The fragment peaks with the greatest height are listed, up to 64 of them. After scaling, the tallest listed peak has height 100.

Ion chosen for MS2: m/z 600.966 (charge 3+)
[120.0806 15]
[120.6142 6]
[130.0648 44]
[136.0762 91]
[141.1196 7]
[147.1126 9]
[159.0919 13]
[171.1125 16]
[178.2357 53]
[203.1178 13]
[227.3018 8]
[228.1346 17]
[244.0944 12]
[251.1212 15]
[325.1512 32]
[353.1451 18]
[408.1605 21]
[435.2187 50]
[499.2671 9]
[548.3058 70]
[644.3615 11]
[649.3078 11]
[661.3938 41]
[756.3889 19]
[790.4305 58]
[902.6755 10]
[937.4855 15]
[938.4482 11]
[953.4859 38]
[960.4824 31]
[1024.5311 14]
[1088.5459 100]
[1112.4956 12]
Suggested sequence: FMEIQQAYEILSNSK - high, 99%
PTMs: none; Molecular formula: C80H125N19O26S; Monoisotopic mass: 1799.8764 Da; Explained intensity: 50%; Backbone bonds with an ion: 9 of 14; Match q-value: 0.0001; Order not shown by the fragments: F1-E3, I4-Q5, S12-S14
Peak annotations:
136.0762: imm. Y
548.3058: y5
790.4305: y7
435.2187: y4
661.3938: y6
953.4859: y8
408.1605: b3
251.1212: a2
120.0806: imm. F
1024.5311: y9
649.3078: b5
644.3615: y6-NH3
147.1126: y1

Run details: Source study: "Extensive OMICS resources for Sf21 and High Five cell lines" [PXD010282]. Organisms in this study: Spodoptera frugiperda and Trichoplusia ni. Conditions of this sample: strain: High Five; material: cells; extract: tryptic peptides, high pH reversed-phase prefractionated; method: MaxQuant Andromeda peak list, HCD FTMS. Digest: trypsin. The peak lists were processed by MaxQuant, which moves fragments of known charge to their 1+ m/z.